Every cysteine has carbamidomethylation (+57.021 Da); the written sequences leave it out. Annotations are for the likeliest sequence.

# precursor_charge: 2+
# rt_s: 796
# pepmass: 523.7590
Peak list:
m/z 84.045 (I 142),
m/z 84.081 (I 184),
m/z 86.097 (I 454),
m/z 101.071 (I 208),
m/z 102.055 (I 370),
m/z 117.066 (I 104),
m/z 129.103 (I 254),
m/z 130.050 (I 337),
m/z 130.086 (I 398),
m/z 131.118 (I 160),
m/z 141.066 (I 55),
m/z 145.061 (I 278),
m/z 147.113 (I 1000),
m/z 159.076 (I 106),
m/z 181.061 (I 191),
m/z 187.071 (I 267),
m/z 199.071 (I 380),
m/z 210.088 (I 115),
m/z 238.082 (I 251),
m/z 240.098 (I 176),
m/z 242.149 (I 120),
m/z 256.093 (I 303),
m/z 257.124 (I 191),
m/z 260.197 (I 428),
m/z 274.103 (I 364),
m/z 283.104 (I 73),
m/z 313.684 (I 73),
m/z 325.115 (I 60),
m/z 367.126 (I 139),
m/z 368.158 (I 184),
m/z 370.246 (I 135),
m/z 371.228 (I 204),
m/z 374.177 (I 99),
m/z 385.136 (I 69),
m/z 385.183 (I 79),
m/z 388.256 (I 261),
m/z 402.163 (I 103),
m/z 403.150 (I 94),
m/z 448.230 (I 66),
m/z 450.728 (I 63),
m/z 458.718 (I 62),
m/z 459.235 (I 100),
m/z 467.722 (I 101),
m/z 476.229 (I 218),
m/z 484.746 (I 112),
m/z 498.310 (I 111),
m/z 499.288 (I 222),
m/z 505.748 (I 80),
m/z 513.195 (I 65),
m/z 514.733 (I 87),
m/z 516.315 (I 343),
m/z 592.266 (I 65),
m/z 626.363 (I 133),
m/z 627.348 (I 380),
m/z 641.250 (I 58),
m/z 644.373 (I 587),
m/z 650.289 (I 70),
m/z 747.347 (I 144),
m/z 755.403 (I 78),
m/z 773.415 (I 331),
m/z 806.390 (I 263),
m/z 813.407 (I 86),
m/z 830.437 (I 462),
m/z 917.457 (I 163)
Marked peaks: {"y(1)": 147.11, "y(5)": 644.37, "y(7)": 830.44, "Imm-L/I": 86.10, "y(2)": 260.20, "y(1)-NH3": 130.09, "y(5)-NH3": 627.35, "b(2)-H2O": 199.07, "a(1)": 102.06, "b(3)": 274.10, "y(4)": 516.32, "b(1)": 130.05, "y(6)": 773.42, "b(3)-H2O": 256.09, "internal SG": 145.06, "internal GE": 187.07, "y(3)": 388.26, "y(1)-H2O": 129.10, "y(4)-NH3": 499.29, "Imm-Q": 101.07, "y(3)-NH3": 371.23, "internal QQ": 257.12, "Imm-K-NH3": 84.08, "Imm-E-H2O": 84.05, "y(3)-H2O": 370.25, "internal QL": 242.15, "internal GE-CO": 159.08, "internal SG-CO": 117.07, "internal SGEQ": 402.16, "y(8) 2+": 459.24, "b(4)": 403.15, "y(7)-NH3": 813.41, "internal QQQ": 385.18, "y(6)-H2O": 755.40, "b(4)-H2O": 385.14, "b(5)-H2O": 513.20, "y(8)-NH3 2+": 450.73, "b(6)-H2O": 641.25}
Candidate: (+42.01)-SSGEQQQLK (99%)
Modifications: acetylation on the N-terminus | Precursor error: -0.5 ppm | From protein: Death-associated protein 1 (NEZAVI_LOCUS3767, A0A9P0EFV4) | Residues: 2-10 | Organism: Nezara viridula | Neutral mass: 1045.503 Da | Order taken from the database: none

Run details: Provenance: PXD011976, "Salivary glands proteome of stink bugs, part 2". Organism: Nezara viridula. Experimental condition: material: salivary glands; sex and stage: mature female; extract: soluble protein extract, trypsin digest. For digestion, trypsin was used. Instrument for these spectra: Q Exactive Plus.